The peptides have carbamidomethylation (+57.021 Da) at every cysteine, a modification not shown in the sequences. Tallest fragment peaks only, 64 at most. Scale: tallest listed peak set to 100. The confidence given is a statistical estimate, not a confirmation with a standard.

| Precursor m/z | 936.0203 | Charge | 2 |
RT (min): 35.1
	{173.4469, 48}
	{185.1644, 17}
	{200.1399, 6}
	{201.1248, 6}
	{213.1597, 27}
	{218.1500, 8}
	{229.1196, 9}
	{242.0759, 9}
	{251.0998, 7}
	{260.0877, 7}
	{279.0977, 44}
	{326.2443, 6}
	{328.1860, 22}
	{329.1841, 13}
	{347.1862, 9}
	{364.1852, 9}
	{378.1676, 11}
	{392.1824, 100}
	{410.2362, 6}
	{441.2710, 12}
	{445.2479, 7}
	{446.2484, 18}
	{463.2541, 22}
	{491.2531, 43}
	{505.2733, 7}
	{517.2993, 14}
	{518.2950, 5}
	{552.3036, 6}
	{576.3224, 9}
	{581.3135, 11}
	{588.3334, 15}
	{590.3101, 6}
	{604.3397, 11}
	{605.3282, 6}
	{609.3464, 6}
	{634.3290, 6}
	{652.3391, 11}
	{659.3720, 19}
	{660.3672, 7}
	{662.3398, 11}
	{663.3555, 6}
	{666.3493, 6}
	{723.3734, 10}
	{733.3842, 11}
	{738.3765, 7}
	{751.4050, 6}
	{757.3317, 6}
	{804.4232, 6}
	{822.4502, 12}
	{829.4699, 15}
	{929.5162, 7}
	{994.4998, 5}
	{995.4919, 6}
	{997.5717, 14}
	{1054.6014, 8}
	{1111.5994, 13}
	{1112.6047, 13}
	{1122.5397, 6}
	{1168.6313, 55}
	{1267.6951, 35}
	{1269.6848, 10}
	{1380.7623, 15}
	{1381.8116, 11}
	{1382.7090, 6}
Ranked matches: {"YDLVIVGGGPAGLAAAVEAK": "near certain"}
Modified residues: none; Elemental formula: C85H139N21O26; Precursor error: +3.2 ppm; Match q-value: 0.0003; Taxon: Fusobacterium nucleatum; Precursor neutral mass: 1870.026 Da; Order not fixed by the main ion series: Y1-D2, P10-A11, G12-L13, A16-V17, A19-K20
Explained peaks: b3 = 392.1824 | y14 = 1168.6313 | b2 = 279.0977 | b4 = 491.2531 | y15 = 1267.6951 | int(LV) = 213.1597 | int(DLV) = 328.1860 | a4 = 463.2541 | y7 = 659.3720 | int(LV-CO) = 185.1644 | y6 = 588.3334 | y16 = 1380.7623 | y9 = 829.4699 | y11 = 997.5717 | y5 = 517.2993 | y13 iso1 = 1112.6047 | y3-H2O = 329.1841 | y13 = 1111.5994 | int(DLVI) = 441.2710 | b5 = 604.3397 | y3 = 347.1862 | a3 = 364.1852 | int(DL) = 229.1196 | y12 = 1054.6014 | y2 = 218.1500 | a2 = 251.0998 | y2-H2O = 200.1399 | int(LVI) = 326.2443 | y2-NH3 = 201.1248

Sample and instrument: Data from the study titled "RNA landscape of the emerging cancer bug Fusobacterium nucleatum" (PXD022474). The sample is from Fusobacterium nucleatum subsp. nucleatum ATCC 23726. Proteins were cut into peptides with trypsin. Fragmentation was carried out by HCD, with Orbitrap Fusion as the instrument.